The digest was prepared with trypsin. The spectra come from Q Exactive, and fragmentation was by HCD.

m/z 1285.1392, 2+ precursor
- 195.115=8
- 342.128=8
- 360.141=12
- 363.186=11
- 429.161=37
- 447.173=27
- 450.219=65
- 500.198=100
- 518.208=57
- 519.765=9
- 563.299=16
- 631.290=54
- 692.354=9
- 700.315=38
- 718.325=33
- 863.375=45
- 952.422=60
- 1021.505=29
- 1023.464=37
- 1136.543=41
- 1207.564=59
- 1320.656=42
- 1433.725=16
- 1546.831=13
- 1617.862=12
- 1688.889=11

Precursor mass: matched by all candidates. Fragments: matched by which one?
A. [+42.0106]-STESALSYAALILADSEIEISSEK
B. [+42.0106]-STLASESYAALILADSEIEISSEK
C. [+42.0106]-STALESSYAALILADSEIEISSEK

[+42.0106]-STESALSYAALILADSEIEISSEK, listed as A.

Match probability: 99%
Ions assigned:
342.128,b(3)-H2O
360.141,b(3)
363.186,y(3)
429.161,b(4)-H2O
447.173,b(4)
450.219,y(4)
500.198,b(5)-H2O
518.208,b(5)
563.299,y(5)
631.290,b(6)
692.354,y(6)
700.315,b(7)-H2O
718.325,b(7)
863.375,b(8)-H2O
952.422,b(9)
1021.505,y(9)
1023.464,b(10)
1136.543,b(11)
1207.564,y(11)
1320.656,y(12)
1433.725,b(14)
1546.831,y(14)
1617.862,y(15)
1688.889,y(16)